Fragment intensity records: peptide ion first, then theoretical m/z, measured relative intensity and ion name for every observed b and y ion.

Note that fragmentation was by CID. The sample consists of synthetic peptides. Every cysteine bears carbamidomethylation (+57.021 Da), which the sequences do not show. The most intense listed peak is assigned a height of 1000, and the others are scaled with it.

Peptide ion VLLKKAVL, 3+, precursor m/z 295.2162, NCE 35
1. 132.102:54 (y1)
2. 213.160:149 (b2)
3. 215.655:2 (y4++)
4. 231.170:2 (y2)
5. 302.207:15 (y3)
6. 326.244:5 (b3)
7. 327.239:26 (b6++)
8. 336.244:941 (y6++)
9. 376.773:37 (b7++)
10. 392.786:1000 (y7++)
11. 430.302:12 (y4)
12. 454.339:2 (b4)
13. 558.397:9 (y5)
14. 582.434:1 (b5)
15. 653.471:1 (b6)
16. 671.481:1 (y6)

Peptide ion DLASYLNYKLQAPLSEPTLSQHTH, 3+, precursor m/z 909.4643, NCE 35
1. 257.124:2 (y2)
2. 300.155:14 (b3)
3. 305.141:2 (y5++)
4. 387.187:23 (b4)
5. 394.183:36 (y3)
6. 412.206:5 (y7++)
7. 460.733:250 (y8++)
8. 522.242:36 (y4)
9. 525.254:15 (y9++)
10. 550.251:56 (b5)
11. 568.770:90 (y10++)
12. 591.314:41 (b10++)
13. 609.274:178 (y5)
14. 625.312:37 (y11++)
15. 655.343:32 (b11++)
16. 663.335:76 (b6)
17. 673.839:768 (y12++)
18. 690.862:106 (b12++)
19. 709.357:288 (y13++)
20. 722.358:94 (y6)
21. 739.388:96 (b13++)
22. 773.386:47 (y14++)
23. 777.378:65 (b7)
24. 795.930:132 (b14++)
25. 823.406:92 (y7)
26. 829.928:81 (y15++)
27. 839.446:79 (b15++)
28. 893.976:220 (y16++)
29. 920.458:1000 (y8)
30. 940.441:143 (b8)
31. 952.494:7 (b17++)
32. 975.508:169 (y17++)
33. 1003.017:15 (b18++)
34. 1032.529:441 (y18++)
35. 1049.501:161 (y9)
36. 1059.560:24 (b19++)
37. 1068.536:49 (b9)
38. 1089.071:541 (y19++)
39. 1103.076:56 (b20++)
40. 1136.533:333 (y10)
41. 1170.603:312 (y20++)
42. 1181.620:85 (b10)
43. 1214.119:331 (y21++)
44. 1249.617:253 (y11)
45. 1249.637:253 (y22++)
46. 1286.158:60 (b23++)
47. 1309.679:244 (b11)
48. 1346.670:366 (y12)
49. 1380.716:507 (b12)
50. 1417.707:84 (y13)
51. 1477.769:7 (b13)
52. 1545.766:5 (y14)
53. 1590.853:36 (b14)
54. 1658.850:5 (y15)
55. 1677.885:8 (b15)
56. 1806.927:71 (b16)

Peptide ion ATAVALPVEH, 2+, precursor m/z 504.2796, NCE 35
1. 156.077:5 (y1)
2. 173.092:39 (b2)
3. 244.129:64 (b3)
4. 285.119:4 (y2)
5. 333.184:3 (y6++)
6. 343.198:370 (b4)
7. 382.719:16 (y7++)
8. 384.188:12 (y3)
9. 414.235:382 (b5)
10. 418.237:185 (y8++)
11. 468.761:20 (y9++)
12. 481.241:761 (y4)
13. 527.319:413 (b6)
14. 594.325:654 (y5)
15. 624.372:8 (b7)
16. 665.362:1000 (y6)
17. 723.440:5 (b8)
18. 764.430:204 (y7)
19. 835.467:225 (y8)
20. 852.483:8 (b9)
21. 936.515:1 (y9)

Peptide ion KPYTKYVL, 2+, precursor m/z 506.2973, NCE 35
1. 226.155:98 (b2)
2. 231.170:99 (y2)
3. 312.192:3 (y5++)
4. 389.218:50 (b3)
5. 391.216:89 (b6++)
6. 394.234:28 (y3)
7. 440.750:1000 (b7++)
8. 442.250:330 (y7++)
9. 490.266:108 (b4)
10. 522.329:30 (y4)
11. 618.361:216 (b5)
12. 623.376:82 (y5)
13. 781.424:132 (b6)
14. 786.440:164 (y6)
15. 880.493:78 (b7)
16. 883.492:581 (y7)

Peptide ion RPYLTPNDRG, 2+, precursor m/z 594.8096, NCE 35
1. 232.140:587 (y2)
2. 254.161:107 (b2)
3. 316.182:1 (b5++)
4. 330.159:29 (y6++)
5. 347.167:26 (y3)
6. 364.708:2 (b6++)
7. 386.701:1 (y7++)
8. 417.224:34 (b3)
9. 461.210:9 (y4)
10. 468.233:6 (y8++)
11. 479.243:17 (b8++)
12. 516.759:100 (y9++)
13. 530.309:156 (b4)
14. 557.294:630 (b9++)
15. 558.263:182 (y5)
16. 631.356:363 (b5)
17. 659.311:137 (y6)
18. 728.409:27 (b6)
19. 772.395:158 (y7)
20. 842.452:120 (b7)
21. 935.458:210 (y8)
22. 957.479:1000 (b8)
23. 1032.511:736 (y9)
24. 1113.580:5 (b9)

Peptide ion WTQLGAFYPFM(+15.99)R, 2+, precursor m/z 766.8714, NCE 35
1. 288.134:23 (b2)
2. 322.154:10 (y2)
3. 416.193:86 (b3)
4. 438.707:3 (y6++)
5. 469.223:19 (y3)
6. 474.226:2 (y7++)
7. 502.737:164 (y8++)
8. 529.277:135 (b4)
9. 559.279:13 (y9++)
10. 566.276:1000 (y4)
11. 586.298:53 (b5)
12. 623.308:164 (y10++)
13. 657.336:151 (b6)
14. 673.832:21 (y11++)
15. 729.339:620 (y5)
16. 804.404:152 (b7)
17. 876.407:585 (y6)
18. 947.444:256 (y7)
19. 967.467:305 (b8)
20. 1004.466:718 (y8)
21. 1064.520:9 (b9)
22. 1117.550:224 (y9)
23. 1211.588:8 (b10)
24. 1245.609:73 (y10)
25. 1346.656:9 (y11)
26. 1358.624:26 (b11)

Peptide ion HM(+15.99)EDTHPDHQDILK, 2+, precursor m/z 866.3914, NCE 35
1. 260.197:25 (y2)
2. 285.102:48 (b2)
3. 373.281:131 (y3)
4. 414.144:14 (b3)
5. 483.256:17 (y8++)
6. 488.308:117 (y4)
7. 490.182:12 (b8++)
8. 529.171:338 (b4)
9. 602.309:14 (y10++)
10. 616.366:81 (y5)
11. 630.219:82 (b5)
12. 680.255:616 (b11++)
13. 724.344:64 (y12++)
14. 736.797:580 (b12++)
15. 753.425:937 (y6)
16. 767.278:522 (b6)
17. 793.339:1000 (b13++)
18. 797.862:475 (y13++)
19. 868.452:8 (y7)
20. 965.505:921 (y8)
21. 979.357:680 (b8)
22. 1102.564:172 (y9)
23. 1116.416:79 (b9)
24. 1203.612:566 (y10)
25. 1244.475:57 (b10)
26. 1318.639:112 (y11)
27. 1359.502:217 (b11)
28. 1447.681:197 (y12)
29. 1472.586:64 (b12)
30. 1585.670:13 (b13)
31. 1594.717:15 (y13)

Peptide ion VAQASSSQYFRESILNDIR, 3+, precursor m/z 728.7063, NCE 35
1. 259.140:21 (y4++)
2. 288.203:232 (y2)
3. 299.171:136 (b3)
4. 370.208:111 (b4)
5. 372.224:10 (y6++)
6. 403.230:57 (y3)
7. 457.241:63 (b5)
8. 480.261:11 (y8++)
9. 517.273:347 (y4)
10. 544.273:78 (b6)
11. 558.312:149 (y9++)
12. 613.302:152 (b11++)
13. 630.357:1000 (y5)
14. 631.305:528 (b7)
15. 677.823:194 (b12++)
16. 713.378:421 (y11++)
17. 721.339:243 (b13++)
18. 743.441:175 (y6)
19. 759.363:74 (b8)
20. 777.881:295 (b14++)
21. 820.923:192 (y13++)
22. 830.473:65 (y7)
23. 834.423:307 (b15++)
24. 864.439:567 (y14++)
25. 891.444:87 (b16++)
26. 907.955:846 (y15++)
27. 922.427:77 (b9)
28. 943.474:854 (y16++)
29. 948.958:206 (b17++)
30. 959.516:44 (y8)
31. 1005.500:104 (b18++)
32. 1007.503:146 (y17++)
33. 1043.022:108 (y18++)
34. 1069.495:37 (b10)
35. 1354.639:7 (b12)
36. 1425.749:9 (y11)
37. 1441.671:13 (b13)
38. 1554.755:14 (b14)
39. 1727.871:2 (y14)
40. 1781.882:3 (b16)